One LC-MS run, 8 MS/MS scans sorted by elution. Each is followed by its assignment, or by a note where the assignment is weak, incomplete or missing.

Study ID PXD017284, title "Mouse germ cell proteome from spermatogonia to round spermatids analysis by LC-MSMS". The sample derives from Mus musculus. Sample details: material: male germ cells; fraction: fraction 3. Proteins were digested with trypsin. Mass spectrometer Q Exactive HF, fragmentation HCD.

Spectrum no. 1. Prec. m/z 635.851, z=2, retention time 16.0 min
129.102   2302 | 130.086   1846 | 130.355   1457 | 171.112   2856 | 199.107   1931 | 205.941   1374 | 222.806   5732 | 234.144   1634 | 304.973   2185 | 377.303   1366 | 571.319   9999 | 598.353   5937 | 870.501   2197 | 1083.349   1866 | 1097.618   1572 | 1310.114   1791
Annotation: 129.102: y1-H2O, 130.086: y1-NH3, 171.112: a2, 199.107: b2, 234.144: y2, 598.353: y6, 870.501: y9
Top candidate: TPTTSGKPPAVSK - good
Protein: SMC5-SMC6 complex localization factor protein 2 (Slf2, Q6P9P0); Observed mass: 1269.687 Da; Order not fixed by the main ion series: T1-P2, S5-K7, P8-V11, S12-K13

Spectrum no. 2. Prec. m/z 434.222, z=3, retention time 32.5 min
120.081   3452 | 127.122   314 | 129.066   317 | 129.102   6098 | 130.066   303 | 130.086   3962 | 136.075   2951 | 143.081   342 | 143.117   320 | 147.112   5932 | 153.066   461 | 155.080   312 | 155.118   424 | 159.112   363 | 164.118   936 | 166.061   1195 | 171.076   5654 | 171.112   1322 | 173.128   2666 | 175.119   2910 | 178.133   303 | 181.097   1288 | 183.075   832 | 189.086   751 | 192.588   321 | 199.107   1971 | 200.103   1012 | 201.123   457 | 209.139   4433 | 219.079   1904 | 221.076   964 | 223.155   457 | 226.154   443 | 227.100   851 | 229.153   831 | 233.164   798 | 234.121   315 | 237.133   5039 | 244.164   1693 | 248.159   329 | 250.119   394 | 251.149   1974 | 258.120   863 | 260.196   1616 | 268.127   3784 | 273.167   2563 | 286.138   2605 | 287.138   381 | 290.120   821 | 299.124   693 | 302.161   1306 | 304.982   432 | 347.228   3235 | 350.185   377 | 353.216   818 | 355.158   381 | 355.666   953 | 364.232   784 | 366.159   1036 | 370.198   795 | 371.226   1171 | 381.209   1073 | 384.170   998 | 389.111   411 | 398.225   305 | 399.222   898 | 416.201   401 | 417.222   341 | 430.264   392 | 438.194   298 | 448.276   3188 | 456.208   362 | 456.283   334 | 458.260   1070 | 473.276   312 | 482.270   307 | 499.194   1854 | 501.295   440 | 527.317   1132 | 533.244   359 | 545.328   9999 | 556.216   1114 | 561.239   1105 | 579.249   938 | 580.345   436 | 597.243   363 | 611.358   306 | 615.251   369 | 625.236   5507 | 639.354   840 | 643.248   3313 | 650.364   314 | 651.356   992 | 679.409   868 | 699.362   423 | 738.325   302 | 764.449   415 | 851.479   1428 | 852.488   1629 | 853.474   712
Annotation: 129.102: y1-H2O, 130.086: y1-NH3, 147.112: y1, 171.076: int(TS-H2O), 171.112: int(PT-CO), 173.128: int(SL-CO), 181.097: int(PT-H2O), 189.086: int(TS), 192.588: b3²⁺, 199.107: int(PT), 201.123: int(SL), 209.139: a2, 237.133: b2, 260.196: y2, 268.127: int(PTS-H2O), 273.167: y5²⁺, 286.138: int(PTS), 347.228: y3, 366.159: b3-H2O, 384.170: b3, 399.222: int(SLPT), 430.264: y4-H2O, 448.276: y4, 499.194: b4, 527.317: y5-H2O, 545.328: y5, 556.216: b5, 579.249: b6-CH4SO, 615.251: a6, 625.236: b6-H2O, 643.248: b6, 738.325: b7-H2O
Top candidate: HVM(ox)DGSLPTSLK - firm
Protein: E3 ubiquitin-protein ligase HUWE1 (Huwe1, Q7TMY8); Observed mass: 1299.644 Da; Order not fixed by the main ion series: H1-V2

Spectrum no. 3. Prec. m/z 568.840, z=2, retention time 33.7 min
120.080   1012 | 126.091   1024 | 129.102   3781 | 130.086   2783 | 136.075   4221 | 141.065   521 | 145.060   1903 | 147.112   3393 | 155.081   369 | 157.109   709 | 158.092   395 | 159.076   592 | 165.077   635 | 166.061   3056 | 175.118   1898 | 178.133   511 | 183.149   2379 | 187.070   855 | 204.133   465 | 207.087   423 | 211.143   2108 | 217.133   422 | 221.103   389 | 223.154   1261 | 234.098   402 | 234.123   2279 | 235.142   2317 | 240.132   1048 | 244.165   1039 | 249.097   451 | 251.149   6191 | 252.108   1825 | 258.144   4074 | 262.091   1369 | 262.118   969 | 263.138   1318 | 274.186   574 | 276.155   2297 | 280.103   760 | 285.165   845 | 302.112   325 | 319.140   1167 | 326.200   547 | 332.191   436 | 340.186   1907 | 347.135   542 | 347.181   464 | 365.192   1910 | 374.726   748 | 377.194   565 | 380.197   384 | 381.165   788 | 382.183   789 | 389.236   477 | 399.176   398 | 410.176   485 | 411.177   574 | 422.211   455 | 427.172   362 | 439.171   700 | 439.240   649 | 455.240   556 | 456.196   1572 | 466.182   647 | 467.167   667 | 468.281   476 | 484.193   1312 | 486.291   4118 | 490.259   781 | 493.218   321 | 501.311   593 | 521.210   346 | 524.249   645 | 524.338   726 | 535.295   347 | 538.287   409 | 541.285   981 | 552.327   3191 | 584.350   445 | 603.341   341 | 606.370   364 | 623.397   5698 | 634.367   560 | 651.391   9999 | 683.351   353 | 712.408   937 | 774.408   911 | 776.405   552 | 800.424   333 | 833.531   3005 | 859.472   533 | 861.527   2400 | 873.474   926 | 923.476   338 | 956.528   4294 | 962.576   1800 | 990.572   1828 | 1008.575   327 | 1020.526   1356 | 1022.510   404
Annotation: 129.102: y1-H2O, 130.086: y1-NH3, 147.112: y1, 258.144: y2-H2O, 276.155: y2, 285.165: b2, 326.200: b6²⁺, 340.186: int(PLE), 365.192: b3-NH3, 374.726: b7²⁺, 389.236: y3, 422.211: b4-NH3, 439.240: b4, 468.281: y4-H2O, 486.291: y4, 535.295: b5-NH3, 552.327: b5, 623.397: a6, 634.367: b6-NH3, 651.391: b6, 833.531: a8, 861.527: b8, 962.576: a9, 990.572: b9
Top candidate: RQPGLVPLEK - firm
Protein: Nuclear pore complex protein Nup98-Nup96 (Nup98, Q6PFD9); Observed mass: 1135.665 Da; Order not fixed by the main ion series: R1-Q2, P3-G4

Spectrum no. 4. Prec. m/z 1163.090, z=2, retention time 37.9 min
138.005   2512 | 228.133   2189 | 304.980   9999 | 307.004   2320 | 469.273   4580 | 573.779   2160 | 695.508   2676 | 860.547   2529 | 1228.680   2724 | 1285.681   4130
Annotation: 228.133: b2, 469.273: y5, 1228.680: y13, 1285.681: y14
Top candidate: NLSPAPASSSQGPPPQGPVSPGPAK - tentative
Observed mass: 2324.165 Da

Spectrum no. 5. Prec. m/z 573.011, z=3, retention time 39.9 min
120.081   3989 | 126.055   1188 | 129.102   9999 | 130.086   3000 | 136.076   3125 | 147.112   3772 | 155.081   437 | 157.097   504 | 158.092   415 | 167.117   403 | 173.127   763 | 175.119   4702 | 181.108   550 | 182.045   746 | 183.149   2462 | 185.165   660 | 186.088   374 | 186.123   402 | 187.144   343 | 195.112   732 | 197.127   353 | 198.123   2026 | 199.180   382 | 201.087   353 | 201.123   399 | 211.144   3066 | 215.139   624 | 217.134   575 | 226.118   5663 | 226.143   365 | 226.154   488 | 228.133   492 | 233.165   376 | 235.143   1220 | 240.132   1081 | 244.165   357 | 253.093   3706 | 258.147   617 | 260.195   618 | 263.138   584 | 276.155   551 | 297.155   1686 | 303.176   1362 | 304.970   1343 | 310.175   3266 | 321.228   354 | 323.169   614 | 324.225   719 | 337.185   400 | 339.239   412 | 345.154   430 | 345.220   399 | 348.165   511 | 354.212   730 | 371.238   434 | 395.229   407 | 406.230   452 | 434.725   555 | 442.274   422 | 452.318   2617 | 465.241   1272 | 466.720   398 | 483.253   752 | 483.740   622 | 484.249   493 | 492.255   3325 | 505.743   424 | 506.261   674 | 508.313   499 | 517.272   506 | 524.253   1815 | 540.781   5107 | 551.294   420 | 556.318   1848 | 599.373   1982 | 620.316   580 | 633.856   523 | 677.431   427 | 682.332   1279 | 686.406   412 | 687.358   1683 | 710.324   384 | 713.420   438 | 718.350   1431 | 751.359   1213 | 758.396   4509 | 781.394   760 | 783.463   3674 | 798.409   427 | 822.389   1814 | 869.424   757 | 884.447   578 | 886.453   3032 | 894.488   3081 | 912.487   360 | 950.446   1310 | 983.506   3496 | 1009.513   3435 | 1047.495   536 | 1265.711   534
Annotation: 129.102: y1-H2O, 130.086: y1-NH3, 147.112: y1, 226.154: b2, 258.147: y2-H2O, 276.155: y2, 321.228: b3-H2O, 339.239: b3, 452.318: b4, 599.373: y5, 677.431: b6, 686.406: y6, 783.463: y7, 894.488: y8-H2O, 912.487: y8, 1265.711: y11
Top candidate: KPIIPQKEPSPLLEK - firm
Protein: Protein polybromo-1 (Pbrm1, Q8BSQ9); Observed mass: 1716.011 Da; Order not fixed by the main ion series: K1-P2, P5-Q6, P11-L13
Probable co-eluting peptide: HDLVMNVYR (2+, m/z 573.79): 175.119: y1, 253.093: b2, 465.241: b4, 551.294: y4, 682.332: y5, 710.324: b6, 1009.513: y8

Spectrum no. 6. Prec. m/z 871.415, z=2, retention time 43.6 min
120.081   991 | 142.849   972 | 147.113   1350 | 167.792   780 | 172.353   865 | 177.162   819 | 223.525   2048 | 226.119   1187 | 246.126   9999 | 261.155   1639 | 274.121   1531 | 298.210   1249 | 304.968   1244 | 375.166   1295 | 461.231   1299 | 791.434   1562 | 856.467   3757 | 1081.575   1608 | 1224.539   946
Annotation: 120.081: imm. F, 147.113: y1, 226.119: int(PQ), 246.126: a2, 261.155: y2, 274.121: b2, 375.166: b3, 856.467: y7, 1081.575: y9
Top candidate: C(cam)LTDGNPQPHFTINK - good
Protein: Cell surface glycoprotein MUC18 (Mcam, Q8R2Y2); Observed mass: 1740.815 Da; Order not fixed by the main ion series: C1-L2, D4-N6, P7-Q8, P9-I13

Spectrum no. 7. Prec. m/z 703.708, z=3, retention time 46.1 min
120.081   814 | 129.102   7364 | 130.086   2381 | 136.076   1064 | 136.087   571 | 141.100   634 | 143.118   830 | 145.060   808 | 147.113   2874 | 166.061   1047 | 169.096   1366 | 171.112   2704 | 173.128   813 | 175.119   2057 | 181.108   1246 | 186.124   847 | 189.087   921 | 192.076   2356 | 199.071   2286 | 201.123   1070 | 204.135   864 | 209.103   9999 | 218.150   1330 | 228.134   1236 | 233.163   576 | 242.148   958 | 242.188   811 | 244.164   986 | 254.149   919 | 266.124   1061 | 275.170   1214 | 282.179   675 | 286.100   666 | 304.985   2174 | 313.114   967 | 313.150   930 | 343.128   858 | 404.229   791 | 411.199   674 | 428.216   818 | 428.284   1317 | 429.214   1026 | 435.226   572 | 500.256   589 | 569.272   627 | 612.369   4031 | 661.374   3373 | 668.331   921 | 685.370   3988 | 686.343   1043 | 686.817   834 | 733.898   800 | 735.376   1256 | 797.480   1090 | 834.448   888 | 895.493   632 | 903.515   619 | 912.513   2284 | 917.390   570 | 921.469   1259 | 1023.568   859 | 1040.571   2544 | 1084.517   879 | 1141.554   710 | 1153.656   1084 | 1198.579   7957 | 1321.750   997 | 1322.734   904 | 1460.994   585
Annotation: 129.102: y1-H2O, 130.086: y1-NH3, 143.118: a2, 147.113: y1, 171.112: b2, 201.123: y2-NH3, 218.150: y2, 228.134: b3, 282.179: int(PAL), 313.150: int(GSPA), 428.216: int(ALQD), 428.284: y4, 612.369: y6, 661.374: y13²⁺, 797.480: y8, 895.493: y9-NH3, 912.513: y9, 1040.571: y10, 1153.656: y11, 1321.750: y13
Top candidate: LGGSESIGSPALQDGKPSPLAK - firm
Protein: NEDD4-binding protein 2-like 2 (N4bp2l2, Q8JZS6); Observed mass: 2108.102 Da; Order not fixed by the main ion series: L1-G2, S4-S9, P10-A11, G15-K16, P17-S18, P19-L20

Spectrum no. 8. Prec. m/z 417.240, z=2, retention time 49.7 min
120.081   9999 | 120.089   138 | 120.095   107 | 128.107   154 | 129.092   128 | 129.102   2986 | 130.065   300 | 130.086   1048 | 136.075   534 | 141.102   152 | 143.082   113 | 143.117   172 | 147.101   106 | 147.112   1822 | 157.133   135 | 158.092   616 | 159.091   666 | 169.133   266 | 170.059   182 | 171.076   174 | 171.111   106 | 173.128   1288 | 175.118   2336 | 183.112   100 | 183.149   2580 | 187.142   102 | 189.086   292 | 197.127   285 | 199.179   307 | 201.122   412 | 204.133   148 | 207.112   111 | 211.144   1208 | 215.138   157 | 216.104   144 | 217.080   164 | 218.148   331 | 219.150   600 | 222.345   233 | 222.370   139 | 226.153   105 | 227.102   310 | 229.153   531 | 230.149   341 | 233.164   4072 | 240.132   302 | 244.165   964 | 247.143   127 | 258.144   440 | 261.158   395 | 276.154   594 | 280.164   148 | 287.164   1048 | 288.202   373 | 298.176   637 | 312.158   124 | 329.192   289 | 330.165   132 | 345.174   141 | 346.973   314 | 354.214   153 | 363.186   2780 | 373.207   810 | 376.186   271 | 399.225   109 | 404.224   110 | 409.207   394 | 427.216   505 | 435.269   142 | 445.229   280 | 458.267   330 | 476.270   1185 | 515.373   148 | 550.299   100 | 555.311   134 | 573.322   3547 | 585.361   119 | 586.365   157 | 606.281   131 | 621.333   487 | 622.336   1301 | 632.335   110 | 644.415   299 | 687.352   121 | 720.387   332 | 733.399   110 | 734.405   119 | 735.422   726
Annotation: 120.081: imm. F, 129.102: y1-H2O, 130.086: y1-NH3, 147.112: y1, 173.128: int(LS-CO), 183.112: int(LS-H2O), 183.149: int(PL-CO), 189.086: int(SE-CO), 201.122: int(LS), 211.144: int(PL), 217.080: int(SE), 233.164: a2, 258.144: y2-H2O, 261.158: b2, 276.154: y2, 280.164: int(PLS-H2O), 287.164: y5²⁺, 298.176: int(PLS), 330.165: int(LSE), 345.174: y3-H2O, 363.186: y3, 427.216: int(PLSE), 476.270: y4, 555.311: y5-H2O, 573.322: y5, 720.387: y6
Top candidate: LFPLSEK - firm
Protein: THO complex subunit 1 (Thoc1, Q8R3N6); Observed mass: 832.465 Da; Order not fixed by the main ion series: none